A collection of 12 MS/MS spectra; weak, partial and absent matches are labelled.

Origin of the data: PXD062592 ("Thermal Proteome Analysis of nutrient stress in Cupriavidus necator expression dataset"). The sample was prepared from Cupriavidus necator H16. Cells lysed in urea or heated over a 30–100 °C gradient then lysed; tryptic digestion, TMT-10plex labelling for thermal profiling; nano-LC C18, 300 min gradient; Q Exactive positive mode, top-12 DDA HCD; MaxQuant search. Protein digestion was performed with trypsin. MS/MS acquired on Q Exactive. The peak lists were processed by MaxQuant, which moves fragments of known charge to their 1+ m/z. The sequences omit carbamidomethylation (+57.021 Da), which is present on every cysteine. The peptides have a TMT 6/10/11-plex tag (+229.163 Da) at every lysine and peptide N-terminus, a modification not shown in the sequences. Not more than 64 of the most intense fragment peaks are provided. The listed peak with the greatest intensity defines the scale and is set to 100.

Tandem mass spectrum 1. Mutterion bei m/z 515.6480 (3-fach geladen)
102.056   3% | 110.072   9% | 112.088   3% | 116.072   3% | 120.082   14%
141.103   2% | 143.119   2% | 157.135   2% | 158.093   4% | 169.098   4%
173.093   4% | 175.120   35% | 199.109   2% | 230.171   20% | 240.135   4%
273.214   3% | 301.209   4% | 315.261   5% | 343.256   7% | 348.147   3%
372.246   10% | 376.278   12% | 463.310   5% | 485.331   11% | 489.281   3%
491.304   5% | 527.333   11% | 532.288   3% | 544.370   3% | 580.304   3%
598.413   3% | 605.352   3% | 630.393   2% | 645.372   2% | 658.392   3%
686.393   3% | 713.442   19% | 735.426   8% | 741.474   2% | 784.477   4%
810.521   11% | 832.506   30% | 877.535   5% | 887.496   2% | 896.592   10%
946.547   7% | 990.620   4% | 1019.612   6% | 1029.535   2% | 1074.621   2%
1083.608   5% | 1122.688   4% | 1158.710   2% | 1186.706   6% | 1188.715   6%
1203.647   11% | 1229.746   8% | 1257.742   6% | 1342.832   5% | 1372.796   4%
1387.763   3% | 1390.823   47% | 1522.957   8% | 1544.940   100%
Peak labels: y1 (175.12); y5 (527.33); y8 (810.52); b1 (301.21); b2 (372.25); b3 (485.33); b4 (598.41); b5 (735.43); b10 (1186.71); b11 (1257.74); y1-NH3 (158.09); a1 (273.21); a10 (1158.71); a11 (1229.75); precursor (1544.94); int PAA (240.14); R-NH3 immonium (112.09); cleaved tag (230.17)
Leading candidate: AALIDAVIPAAIR + a sodium ion in place of a proton (+21.982 Da) (site open), good
Organism: Cupriavidus necator
Precursor neutral mass: 1543.922 Da

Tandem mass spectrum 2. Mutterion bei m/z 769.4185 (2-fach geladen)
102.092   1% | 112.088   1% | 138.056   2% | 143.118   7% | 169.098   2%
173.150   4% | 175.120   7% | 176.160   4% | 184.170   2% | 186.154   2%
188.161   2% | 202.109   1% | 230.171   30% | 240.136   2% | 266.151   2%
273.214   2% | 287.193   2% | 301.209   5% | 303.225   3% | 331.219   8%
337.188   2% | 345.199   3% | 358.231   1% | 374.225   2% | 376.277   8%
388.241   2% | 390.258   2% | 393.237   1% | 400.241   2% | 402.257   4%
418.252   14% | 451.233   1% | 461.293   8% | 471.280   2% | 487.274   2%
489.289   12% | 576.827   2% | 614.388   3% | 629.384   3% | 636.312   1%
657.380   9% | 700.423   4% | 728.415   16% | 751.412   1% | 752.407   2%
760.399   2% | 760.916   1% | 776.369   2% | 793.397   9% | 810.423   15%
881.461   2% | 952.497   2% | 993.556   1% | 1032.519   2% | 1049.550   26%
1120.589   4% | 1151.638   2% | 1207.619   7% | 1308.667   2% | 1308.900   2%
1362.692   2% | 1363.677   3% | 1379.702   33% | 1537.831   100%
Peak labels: y1 (175.12); y8 (810.42); y9 (881.46); y10 (952.50); y11 (1049.55); y12 (1120.59); y13 (1207.62); b1 (331.22); b2 (418.25); b3 (489.29); b5 (657.38); b6 (728.42); b9 (993.56); y8-NH3 (793.40); y11-NH3 (1032.52); b2-H2O (400.24); b3-H2O (471.28); a1 (303.23); a2 (390.26); a3 (461.29); a5 (629.38); a6 (700.42); precursor (1537.83); int APA (240.14); int APP (266.15); int PAAP (337.19); int PPAAN (451.23); R-NH3 immonium (112.09); cleaved tag (230.17)
Leading candidate: TSAPAAPPAANGQR, firm
PTMs: only the fixed ones
Monoisotopic mass: 1536.8211 Da
Organism: Cupriavidus necator
Precursor neutral mass: 1536.822 Da

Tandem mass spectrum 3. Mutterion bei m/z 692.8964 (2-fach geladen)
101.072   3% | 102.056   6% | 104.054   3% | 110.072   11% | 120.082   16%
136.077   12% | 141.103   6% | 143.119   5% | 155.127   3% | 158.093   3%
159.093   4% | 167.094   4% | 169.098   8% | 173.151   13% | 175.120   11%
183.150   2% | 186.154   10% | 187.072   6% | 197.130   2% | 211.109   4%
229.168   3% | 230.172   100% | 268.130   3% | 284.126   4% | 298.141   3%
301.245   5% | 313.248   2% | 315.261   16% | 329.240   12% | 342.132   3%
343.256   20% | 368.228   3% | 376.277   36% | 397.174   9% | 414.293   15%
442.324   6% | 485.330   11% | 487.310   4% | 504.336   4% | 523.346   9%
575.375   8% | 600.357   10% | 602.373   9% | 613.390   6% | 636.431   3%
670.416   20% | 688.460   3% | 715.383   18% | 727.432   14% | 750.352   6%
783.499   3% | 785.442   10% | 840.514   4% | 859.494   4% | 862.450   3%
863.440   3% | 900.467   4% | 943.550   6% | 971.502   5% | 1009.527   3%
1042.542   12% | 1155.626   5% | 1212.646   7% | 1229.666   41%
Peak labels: y1 (376.28); y2 (523.35); y3 (670.42); y4 (785.44); y5 (900.47); y6 (971.50); y7 (1042.54); b1 (343.26); b2 (414.29); b3 (485.33); b4 (600.36); b5 (715.38); b6 (862.45); b7 (1009.53); a1 (315.26); F immonium (120.08); cleaved tag (230.17)
Leading candidate: IAADDFFK, firm
PTMs: only the fixed ones
Monoisotopic mass: 1383.7804 Da
Organism: Cupriavidus necator
Precursor neutral mass: 1383.778 Da

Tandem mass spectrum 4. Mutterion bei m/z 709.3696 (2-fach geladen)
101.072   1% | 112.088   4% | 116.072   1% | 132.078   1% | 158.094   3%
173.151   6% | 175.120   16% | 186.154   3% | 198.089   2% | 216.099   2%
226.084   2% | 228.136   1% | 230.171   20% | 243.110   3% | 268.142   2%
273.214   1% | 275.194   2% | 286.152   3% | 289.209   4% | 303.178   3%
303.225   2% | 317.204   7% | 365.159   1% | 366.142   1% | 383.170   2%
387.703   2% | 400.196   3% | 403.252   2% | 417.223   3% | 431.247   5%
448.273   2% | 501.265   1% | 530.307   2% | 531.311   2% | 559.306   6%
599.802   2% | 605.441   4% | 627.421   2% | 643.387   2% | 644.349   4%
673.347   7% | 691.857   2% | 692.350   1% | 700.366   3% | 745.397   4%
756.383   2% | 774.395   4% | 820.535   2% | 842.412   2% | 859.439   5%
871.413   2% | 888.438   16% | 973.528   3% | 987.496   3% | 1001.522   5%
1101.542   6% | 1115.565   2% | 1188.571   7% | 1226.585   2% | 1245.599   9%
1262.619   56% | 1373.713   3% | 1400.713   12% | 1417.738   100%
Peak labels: y1 (175.12); y2 (303.18); y3 (417.22); y4 (530.31); y5 (644.35); y6 (745.40); y7 (859.44); y8 (987.50); y9 (1101.54); b1 (317.20); b2 (431.25); b3 (559.31); b4 (673.35); b5 (774.40); b6 (888.44); b7 (1001.52); b8 (1115.57); y1-NH3 (158.09); y2-NH3 (286.15); y3-NH3 (400.20); y7-NH3 (842.41); b5-H2O (756.38); b6-NH3 (871.41); a1 (289.21); a2 (403.25); a3 (531.31); a7 (973.53); precursor-H2O 2+ (700.37); precursor (1417.74); Q immonium (101.07); R-NH3 immonium (112.09); cleaved tag (230.17)
Leading candidate: SNQNTNINQR, firm
PTMs: only the fixed ones
Monoisotopic mass: 1416.7272 Da
Organism: Cupriavidus necator
Precursor neutral mass: 1416.725 Da

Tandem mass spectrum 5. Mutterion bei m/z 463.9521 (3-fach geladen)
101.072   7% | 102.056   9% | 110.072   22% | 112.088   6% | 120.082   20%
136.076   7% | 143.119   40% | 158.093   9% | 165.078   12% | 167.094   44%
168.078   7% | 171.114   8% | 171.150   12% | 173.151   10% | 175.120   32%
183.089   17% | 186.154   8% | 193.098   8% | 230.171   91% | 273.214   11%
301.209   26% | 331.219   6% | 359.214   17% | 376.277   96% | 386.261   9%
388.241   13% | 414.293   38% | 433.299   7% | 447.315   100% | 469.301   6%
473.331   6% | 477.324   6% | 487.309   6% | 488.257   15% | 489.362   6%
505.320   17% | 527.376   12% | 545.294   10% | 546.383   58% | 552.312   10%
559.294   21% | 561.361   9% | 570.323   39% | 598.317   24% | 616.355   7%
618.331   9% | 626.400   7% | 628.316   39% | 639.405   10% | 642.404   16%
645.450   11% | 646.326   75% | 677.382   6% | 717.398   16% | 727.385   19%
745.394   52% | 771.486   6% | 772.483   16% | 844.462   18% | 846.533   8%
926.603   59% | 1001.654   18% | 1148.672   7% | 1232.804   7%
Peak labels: y1 (376.28); y2 (447.32); y3 (546.38); y4 (645.45); b1 (359.21); b2 (488.26); b3 (559.29); b4 (646.33); b5 (745.39); b6 (844.46); b4-H2O (628.32); b5-H2O (727.39); a1 (331.22); a4 (618.33); a5 (717.40); E immonium (102.06); cleaved tag (230.17)
Leading candidate: EEASVVVAK, firm
PTMs: only the fixed ones
Monoisotopic mass: 1388.8281 Da
Organism: Cupriavidus necator
Precursor neutral mass: 1388.834 Da

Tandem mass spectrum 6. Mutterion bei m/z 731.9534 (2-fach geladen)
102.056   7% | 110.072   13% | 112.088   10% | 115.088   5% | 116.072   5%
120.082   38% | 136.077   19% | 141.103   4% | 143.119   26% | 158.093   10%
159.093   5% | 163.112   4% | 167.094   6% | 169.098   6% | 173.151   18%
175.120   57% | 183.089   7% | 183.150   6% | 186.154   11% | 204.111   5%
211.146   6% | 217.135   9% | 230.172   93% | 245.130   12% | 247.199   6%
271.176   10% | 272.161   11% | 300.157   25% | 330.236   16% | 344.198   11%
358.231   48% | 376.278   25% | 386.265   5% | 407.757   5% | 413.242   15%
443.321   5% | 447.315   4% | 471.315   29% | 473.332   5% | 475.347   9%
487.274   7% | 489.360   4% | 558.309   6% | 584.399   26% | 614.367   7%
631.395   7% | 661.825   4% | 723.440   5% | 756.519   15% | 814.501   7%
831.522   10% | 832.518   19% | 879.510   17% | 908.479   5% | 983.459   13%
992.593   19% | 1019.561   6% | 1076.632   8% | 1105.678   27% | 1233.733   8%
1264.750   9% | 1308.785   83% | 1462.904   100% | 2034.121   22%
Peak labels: y1 (175.12); y5 (631.40); y7 (879.51); y8 (992.59); y9 (1105.68); b1 (358.23); b2 (471.32); b3 (584.40); b5 (832.52); b7 (1076.63); y1-NH3 (158.09); y2-NH3 (271.18); y5-NH3 (614.37); b5-H2O (814.50); a1 (330.24); a2 (443.32); precursor-NH3 2+ (723.44); precursor (1462.90); int PFV (344.20); R-NH3 immonium (112.09); F immonium (120.08); cleaved tag (230.17)
Leading candidate: QLIFTPFVLR, firm
PTMs: only the fixed ones
Monoisotopic mass: 1461.8911 Da
Organism: Cupriavidus necator
Precursor neutral mass: 1461.892 Da

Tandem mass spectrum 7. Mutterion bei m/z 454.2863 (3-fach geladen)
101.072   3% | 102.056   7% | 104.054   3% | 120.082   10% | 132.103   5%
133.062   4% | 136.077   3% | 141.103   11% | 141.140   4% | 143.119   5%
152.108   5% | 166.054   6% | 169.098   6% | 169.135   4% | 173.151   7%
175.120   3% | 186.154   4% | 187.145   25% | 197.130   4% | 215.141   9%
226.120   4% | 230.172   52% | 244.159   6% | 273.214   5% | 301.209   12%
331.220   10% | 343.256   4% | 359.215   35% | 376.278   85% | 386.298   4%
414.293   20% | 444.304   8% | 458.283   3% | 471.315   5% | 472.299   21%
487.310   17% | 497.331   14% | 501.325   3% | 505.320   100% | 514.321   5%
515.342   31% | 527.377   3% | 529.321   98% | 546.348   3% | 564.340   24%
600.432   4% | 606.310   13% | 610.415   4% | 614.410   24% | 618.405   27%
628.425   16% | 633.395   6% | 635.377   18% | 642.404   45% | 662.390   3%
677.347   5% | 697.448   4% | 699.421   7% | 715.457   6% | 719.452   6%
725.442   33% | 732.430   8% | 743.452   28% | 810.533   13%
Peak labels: y1 (376.28); y2 (505.32); y3 (618.41); y4 (719.45); b1 (359.22); b2 (472.30); b3 (529.32); b4 (642.40); b5 (743.45); y2-H2O (487.31); y2-H2O 2+ (244.16); b5-H2O (725.44); a1 (331.22); a2 (444.30); a3 (501.33); a4 (614.41); a5 (715.46); int LT-CO (187.15); int LT-H2O (197.13); int LT (215.14); E immonium (102.06); cleaved tag (230.17)
Leading candidate: EIGLTLEK, firm
PTMs: only the fixed ones
Monoisotopic mass: 1359.8379 Da
Organism: Cupriavidus necator
Precursor neutral mass: 1359.837 Da

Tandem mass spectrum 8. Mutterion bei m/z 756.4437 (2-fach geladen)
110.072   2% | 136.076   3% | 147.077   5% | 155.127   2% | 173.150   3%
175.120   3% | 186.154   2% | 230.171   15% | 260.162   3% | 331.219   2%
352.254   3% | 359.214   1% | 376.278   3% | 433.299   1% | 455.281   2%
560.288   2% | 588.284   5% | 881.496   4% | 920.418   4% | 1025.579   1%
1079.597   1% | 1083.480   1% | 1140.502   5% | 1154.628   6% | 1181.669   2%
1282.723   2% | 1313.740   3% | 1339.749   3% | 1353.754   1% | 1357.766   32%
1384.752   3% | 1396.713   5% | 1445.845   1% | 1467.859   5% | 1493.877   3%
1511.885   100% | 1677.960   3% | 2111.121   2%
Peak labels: y1 (376.28); y2 (433.30); y8 (1025.58); y10 (1181.67); b1 (331.22); b9 (1079.60); precursor (1511.89); cleaved tag (230.17)
Leading candidate: TGVGTIVAEGK + a sodium ion in place of a proton (+21.982 Da) (site open), tentative
Precursor neutral mass: 1510.873 Da

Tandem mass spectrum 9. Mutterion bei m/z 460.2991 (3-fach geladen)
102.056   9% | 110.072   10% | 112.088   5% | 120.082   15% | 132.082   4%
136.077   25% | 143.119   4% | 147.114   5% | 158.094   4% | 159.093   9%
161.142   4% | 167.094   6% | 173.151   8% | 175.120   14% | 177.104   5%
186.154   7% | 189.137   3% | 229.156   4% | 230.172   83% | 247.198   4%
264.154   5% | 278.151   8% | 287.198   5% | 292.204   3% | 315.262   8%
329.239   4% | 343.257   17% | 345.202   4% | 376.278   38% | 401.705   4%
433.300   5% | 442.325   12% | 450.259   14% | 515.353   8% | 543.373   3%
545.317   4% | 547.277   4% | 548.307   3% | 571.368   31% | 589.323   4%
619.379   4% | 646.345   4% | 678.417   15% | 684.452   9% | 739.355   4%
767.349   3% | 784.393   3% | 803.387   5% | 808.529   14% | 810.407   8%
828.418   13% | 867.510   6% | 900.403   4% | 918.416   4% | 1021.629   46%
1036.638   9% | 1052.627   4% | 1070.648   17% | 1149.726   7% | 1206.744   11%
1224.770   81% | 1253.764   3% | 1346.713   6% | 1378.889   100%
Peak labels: y1 (376.28); y4 (808.53); y6 (1036.64); b1 (343.26); b2 (442.33); b3 (571.37); b4 (684.45); y2-NH3 (515.35); y3-NH3 (678.42); a1 (315.26); a3 (543.37); precursor (1378.89); E immonium (102.06); R-NH3 immonium (112.09); Y immonium (136.08); cleaved tag (230.17)
Leading candidate: IVEIYRK, good
PTMs: only the fixed ones
Monoisotopic mass: 1377.8750 Da
Organism: Cupriavidus necator
Precursor neutral mass: 1377.875 Da

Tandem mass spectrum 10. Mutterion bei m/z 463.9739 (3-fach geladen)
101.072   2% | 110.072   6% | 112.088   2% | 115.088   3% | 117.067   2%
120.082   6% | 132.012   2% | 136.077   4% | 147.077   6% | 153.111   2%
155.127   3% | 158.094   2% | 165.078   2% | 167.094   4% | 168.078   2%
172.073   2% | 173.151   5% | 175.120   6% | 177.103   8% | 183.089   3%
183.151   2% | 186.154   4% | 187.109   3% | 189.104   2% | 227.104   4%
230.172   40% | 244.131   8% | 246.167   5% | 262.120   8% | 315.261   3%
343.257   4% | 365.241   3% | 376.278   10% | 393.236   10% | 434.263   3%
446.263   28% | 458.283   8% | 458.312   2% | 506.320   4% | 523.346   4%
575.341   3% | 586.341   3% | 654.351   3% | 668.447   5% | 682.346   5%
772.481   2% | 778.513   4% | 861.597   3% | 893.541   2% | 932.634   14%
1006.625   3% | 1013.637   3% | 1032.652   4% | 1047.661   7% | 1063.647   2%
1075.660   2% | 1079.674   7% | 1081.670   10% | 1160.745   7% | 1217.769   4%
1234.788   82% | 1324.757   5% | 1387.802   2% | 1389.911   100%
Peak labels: y1 (376.28); y4 (861.60); y5 (932.63); y6 (1047.66); b1 (343.26); b2 (458.28); b4 (586.34); y5-NH3 2+ (458.31); a1 (315.26); precursor (1389.91); cleaved tag (230.17)
Leading candidate: LDAGAKK, good
PTMs: only the fixed ones
Monoisotopic mass: 1388.8960 Da
Organism: Cupriavidus necator
Precursor neutral mass: 1388.900 Da

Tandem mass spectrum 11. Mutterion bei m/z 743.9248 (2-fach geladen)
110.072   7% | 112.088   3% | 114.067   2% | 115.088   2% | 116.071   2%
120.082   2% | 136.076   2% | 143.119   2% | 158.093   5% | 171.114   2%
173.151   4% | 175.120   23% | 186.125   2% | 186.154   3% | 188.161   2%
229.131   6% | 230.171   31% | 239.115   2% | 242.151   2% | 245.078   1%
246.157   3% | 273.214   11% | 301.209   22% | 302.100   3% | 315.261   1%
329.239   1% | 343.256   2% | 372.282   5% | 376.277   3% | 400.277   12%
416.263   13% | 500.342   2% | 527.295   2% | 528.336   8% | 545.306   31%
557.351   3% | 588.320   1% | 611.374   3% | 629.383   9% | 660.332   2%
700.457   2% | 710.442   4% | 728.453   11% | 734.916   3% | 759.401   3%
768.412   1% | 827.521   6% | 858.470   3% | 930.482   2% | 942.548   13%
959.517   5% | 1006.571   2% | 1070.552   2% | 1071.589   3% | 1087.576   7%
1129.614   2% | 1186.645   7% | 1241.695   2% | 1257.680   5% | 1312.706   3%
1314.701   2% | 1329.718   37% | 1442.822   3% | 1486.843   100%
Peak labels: y1 (175.12); y2 (246.16); y4 (416.26); y5 (545.31); y6 (660.33); y7 (759.40); y8 (858.47); y9 (959.52); y10 (1087.58); y11 (1186.65); b1 (301.21); b2 (400.28); b3 (528.34); b4 (629.38); b5 (728.45); b6 (827.52); b7 (942.55); b8 (1071.59); b10 (1241.70); y1-NH3 (158.09); y2-NH3 (229.13); y5-H2O (527.30); y10-NH3 (1070.55); b4-H2O (611.37); b5-H2O (710.44); a1 (273.21); a2 (372.28); a3 (500.34); a5 (700.46); precursor-H2O 2+ (734.92); precursor (1486.84); int GL-CO (143.12); int GL (171.11); int GLA (242.15); int DE (245.08); int DEG (302.10); R-NH3 immonium (112.09); cleaved tag (230.17)
Leading candidate: AVQTVVDEGLAR, firm
PTMs: only the fixed ones
Monoisotopic mass: 1485.8354 Da
Organism: Cupriavidus necator
Precursor neutral mass: 1485.835 Da

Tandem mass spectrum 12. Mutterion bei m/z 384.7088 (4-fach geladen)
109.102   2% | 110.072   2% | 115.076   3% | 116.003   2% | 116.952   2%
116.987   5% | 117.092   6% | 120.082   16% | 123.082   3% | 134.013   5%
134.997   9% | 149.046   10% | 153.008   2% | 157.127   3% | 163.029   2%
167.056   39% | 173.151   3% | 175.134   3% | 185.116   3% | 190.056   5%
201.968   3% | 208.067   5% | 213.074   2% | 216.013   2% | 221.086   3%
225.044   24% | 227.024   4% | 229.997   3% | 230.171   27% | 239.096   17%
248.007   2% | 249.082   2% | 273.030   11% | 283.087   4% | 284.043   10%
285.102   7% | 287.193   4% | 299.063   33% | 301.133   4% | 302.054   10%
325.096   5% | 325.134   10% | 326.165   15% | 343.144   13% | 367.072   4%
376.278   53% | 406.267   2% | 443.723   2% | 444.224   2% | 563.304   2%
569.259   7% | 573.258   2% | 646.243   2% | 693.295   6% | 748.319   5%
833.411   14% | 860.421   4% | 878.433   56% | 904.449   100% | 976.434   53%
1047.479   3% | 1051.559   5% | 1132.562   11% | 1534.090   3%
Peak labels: y1 (376.28); b1 (287.19); b4 (748.32); b6 (976.43); b7 (1047.48); a2 (406.27); a3 (573.26); F immonium (120.08); cleaved tag (230.17)
Leading candidate: GFEFIDAIK and a calcium ion in place of two protons (+37.947 Da), position not fixed by the fragments, good
Organism: Cupriavidus necator
Precursor neutral mass: 1534.806 Da